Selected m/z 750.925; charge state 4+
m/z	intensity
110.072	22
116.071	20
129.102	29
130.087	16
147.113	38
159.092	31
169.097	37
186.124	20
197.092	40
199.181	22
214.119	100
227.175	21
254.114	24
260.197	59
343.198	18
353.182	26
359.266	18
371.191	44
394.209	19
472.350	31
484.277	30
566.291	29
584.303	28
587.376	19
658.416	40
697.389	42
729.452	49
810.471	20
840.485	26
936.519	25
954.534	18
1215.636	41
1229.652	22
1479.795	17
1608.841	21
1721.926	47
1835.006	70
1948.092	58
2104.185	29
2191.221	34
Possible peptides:
  VNPSSVILSGVLLLE[Methyl]HLGWNEAADLVIK (weak)
  VNPSSVILSGVLLLEHLGWNE[Methyl]AADLVIK (very weak)
Fragment ions (best match): 110.072: H immonium | 129.102: y1-18 | 130.087: y1-17 | 147.113: y1 | 159.092: W immonium | 186.124: a2 | 197.092: b2-17 | 199.181: int IL-28 | 214.119: b2 | 227.175: int IL | 260.197: y2 | 359.266: y3 | 371.191: int PSSV | 394.209: int LE[Methyl]H | 472.350: y4 | 484.277: int PSSVI | 566.291: b6-18 | 584.303: b6 | 587.376: y5 | 658.416: y6 | 697.389: b7 | 729.452: y7 | 810.471: b8 | 840.485: y8-18 | 936.519: b10-18 | 954.534: b10 | 1215.636: y11 | 1608.841: y14 | 1721.926: y15 | 1835.006: y16 | 1948.092: y17 | 2104.185: y19 | 2191.221: y20

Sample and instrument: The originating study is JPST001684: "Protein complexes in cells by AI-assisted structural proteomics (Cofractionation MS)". Sample: Bacillus subtilis subsp. subtilis str. 168. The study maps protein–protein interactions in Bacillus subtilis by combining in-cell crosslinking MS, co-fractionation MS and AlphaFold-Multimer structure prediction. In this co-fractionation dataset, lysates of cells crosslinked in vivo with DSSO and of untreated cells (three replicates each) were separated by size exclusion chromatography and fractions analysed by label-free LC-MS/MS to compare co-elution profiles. Sample details: strain: 168. The proteins had been digested by trypsin. The mass spectrometer was Q Exactive.